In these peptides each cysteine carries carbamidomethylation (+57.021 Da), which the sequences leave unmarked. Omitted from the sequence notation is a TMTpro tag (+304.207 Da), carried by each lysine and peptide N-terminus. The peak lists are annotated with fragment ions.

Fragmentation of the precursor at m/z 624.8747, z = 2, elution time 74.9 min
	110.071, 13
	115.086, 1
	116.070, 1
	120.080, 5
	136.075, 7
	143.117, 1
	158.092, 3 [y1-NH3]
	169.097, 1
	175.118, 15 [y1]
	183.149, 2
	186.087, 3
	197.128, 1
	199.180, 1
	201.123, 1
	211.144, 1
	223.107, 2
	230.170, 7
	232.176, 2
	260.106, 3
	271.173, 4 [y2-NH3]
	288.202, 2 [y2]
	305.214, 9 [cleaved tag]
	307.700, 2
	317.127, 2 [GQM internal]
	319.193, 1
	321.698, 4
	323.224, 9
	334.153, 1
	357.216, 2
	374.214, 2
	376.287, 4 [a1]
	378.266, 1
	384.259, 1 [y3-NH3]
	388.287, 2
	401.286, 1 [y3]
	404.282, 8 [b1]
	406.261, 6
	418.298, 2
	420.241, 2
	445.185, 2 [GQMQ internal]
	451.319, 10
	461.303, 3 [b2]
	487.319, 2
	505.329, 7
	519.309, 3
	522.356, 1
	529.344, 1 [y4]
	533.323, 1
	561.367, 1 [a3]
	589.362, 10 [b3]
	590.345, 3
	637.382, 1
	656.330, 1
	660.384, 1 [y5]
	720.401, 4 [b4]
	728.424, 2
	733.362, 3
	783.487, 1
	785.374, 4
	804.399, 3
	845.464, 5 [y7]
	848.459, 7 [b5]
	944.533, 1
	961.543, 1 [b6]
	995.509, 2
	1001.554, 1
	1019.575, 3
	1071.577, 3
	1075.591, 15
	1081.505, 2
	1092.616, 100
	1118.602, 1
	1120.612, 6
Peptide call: VGQMQILR (99%)
PTMs: only the fixed ones; Monoisotopic mass: 1247.7345 Da; Bond coverage: 7 of 7; Protein match: WASH complex subunit 5 (Washc5, Q8C2E7); Organism: Mus musculus; Measured neutral mass: 1247.735 Da; Residues whose order the peaks leave open: none

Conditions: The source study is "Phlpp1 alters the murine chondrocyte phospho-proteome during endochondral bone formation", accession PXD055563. Source organism: Mus musculus. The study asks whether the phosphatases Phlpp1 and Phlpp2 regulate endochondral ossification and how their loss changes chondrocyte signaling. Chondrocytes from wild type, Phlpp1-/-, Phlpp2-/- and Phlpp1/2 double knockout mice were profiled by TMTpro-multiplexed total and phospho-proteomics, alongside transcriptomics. Recorded for this sample: material: chondrocytes; extract: total protein (unenriched); fraction: 11. Enzymatic digestion was performed using trypsin. The mass spectrometer used for acquisition was Orbitrap Fusion Lumos.